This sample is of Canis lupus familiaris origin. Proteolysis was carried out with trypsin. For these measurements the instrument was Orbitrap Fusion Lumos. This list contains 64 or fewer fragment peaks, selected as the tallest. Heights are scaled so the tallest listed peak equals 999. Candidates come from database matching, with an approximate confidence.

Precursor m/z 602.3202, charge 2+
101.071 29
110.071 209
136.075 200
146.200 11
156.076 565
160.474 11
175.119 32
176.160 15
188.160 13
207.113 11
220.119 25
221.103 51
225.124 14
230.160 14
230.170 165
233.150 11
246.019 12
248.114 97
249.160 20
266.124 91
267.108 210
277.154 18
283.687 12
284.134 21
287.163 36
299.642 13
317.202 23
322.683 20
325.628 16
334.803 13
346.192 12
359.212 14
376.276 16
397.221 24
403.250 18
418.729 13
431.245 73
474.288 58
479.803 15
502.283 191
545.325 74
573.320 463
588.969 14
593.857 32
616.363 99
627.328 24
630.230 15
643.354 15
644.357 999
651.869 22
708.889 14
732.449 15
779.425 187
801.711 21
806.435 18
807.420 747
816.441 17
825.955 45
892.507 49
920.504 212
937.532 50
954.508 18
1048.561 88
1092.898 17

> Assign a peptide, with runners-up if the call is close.
(tmt)-SNAAAYLQH
Certainty: 99%
Close rivals: none close

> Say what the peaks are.
101.071 [immonium Q]; 110.071 [immonium H]; 136.075 [immonium Y]; 156.076 [y1]; 230.170 [whole tag]; 249.160 [int YL-CO]; 266.124 [y2-H2O]; 267.108 [y2-NH3]; 277.154 [int YL]; 284.134 [y2]; 317.202 [b1]; 397.221 [y3]; 403.250 [a2]; 431.245 [b2]; 474.288 [a3]; 502.283 [b3]; 545.325 [a4]; 573.320 [b4]; 616.363 [a5]; 627.328 [b5-NH3]; 644.357 [b5]; 779.425 [a6]; 807.420 [b6]; 892.507 [a7]; 920.504 [b7]; 1048.561 [b8]

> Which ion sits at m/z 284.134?
m/z 284.134 is identified as y2, representing the last 2 residues (QH), charge 1+.

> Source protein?
Catenin delta 2 (CTNND2, A0A8C0NC09), residues 628 to 636; the same sequence is also encoded elsewhere (other genes: 1).